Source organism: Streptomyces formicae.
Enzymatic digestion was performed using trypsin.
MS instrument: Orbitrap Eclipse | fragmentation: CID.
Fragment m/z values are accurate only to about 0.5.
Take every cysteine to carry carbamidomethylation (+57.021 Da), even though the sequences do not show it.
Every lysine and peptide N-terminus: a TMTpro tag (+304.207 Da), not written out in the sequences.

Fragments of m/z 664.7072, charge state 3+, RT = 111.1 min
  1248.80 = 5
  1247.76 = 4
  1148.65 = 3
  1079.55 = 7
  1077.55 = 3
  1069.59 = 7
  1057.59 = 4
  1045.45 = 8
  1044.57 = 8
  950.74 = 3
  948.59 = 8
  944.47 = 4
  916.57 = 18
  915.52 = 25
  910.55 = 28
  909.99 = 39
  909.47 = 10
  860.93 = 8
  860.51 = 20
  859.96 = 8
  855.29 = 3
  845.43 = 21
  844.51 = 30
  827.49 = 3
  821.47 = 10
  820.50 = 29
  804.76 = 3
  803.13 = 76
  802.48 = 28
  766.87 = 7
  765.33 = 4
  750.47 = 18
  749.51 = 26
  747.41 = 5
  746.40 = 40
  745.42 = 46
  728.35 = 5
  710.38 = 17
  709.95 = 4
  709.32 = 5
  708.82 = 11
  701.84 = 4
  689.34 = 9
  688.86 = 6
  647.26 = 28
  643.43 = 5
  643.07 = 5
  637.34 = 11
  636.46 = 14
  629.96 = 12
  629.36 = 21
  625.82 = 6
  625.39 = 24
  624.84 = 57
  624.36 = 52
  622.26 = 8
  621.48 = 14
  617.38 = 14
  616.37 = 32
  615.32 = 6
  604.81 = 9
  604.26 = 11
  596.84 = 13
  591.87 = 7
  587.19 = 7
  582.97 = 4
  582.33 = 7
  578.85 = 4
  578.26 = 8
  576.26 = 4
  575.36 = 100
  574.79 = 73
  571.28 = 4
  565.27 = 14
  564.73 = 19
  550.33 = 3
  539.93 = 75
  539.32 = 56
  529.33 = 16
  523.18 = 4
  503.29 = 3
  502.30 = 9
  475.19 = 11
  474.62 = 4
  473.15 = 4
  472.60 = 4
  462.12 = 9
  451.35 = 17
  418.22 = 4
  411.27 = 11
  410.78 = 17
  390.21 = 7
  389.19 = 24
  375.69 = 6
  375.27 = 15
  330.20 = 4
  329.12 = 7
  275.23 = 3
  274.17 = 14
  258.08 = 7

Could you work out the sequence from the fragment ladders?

The precursor appears at m/z 664.7072 with charge 3+; its neutral mass is 1991.100 Da.

y series (read from the C-terminus; start 19.018, water plus a proton):
y2 274.17: +255.15 = maybe R + V; order not shown
y3 389.19: +115.02 = D
y4 502.30: +113.11 = L/I
y5 616.37: +114.07 = N
y6 745.42: +129.05 = E
y7 844.51: +99.09 = V
y8 915.52: +71.01 = A
y9 1044.57: +129.05 = E
Going from the last y ion to the whole peptide (MH+): 947.54 = a gap (residues unknown)

b ladder as read from the N-terminus, with a proton (1.007) as the base:
b2 565.27: +564.26 = maybe E + M, or F + L/I, or L/I + M(+15.99), or P + Y, after taking off the terminal +304.21; order not shown
b3 636.46: +71.19 = A
b4 749.51: +113.05 = L/I
b5 820.50: +70.99 = A
b6 948.59: +128.09 = Q
b7 1077.55: +128.96 = E
b8 1148.65: +71.10 = A
b9 1247.76: +99.11 = V

The steps fix [564.26 Da]ALAQEAVENLD[255.15 Da], where a mass stands for residues that they leave open. I and L are not distinguished.

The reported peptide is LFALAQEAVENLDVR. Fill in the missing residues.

564.26: [TMTpro]-LF, 564.360 by calculation
255.15: VR, 255.170 by calculation
The whole peptide comes to 1991.101 Da, against 1991.100 measured.

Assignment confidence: high
Labelled peaks:
574.79,b8²⁺
624.84,b9²⁺
539.32,b7²⁺
745.42,y6
909.99,b14²⁺
616.37,y5
844.51,y7
820.50,b5
802.48,b12²⁺ or b5-H2O
749.51,b4
915.52,y8
389.19,y3
845.43,y7 isotope
916.57,y8 isotope
565.27,b2
617.38,y5 isotope
274.17,y2
636.46,b3
821.47,b5 isotope
502.30,y4
859.96,b13²⁺
948.59,b6
1044.57,y9
390.21,y3 isotope
728.35,y6-NH3
1247.76,b9
503.29,y4 isotope
1148.65,b8
827.49,y7-NH3
1077.55,b7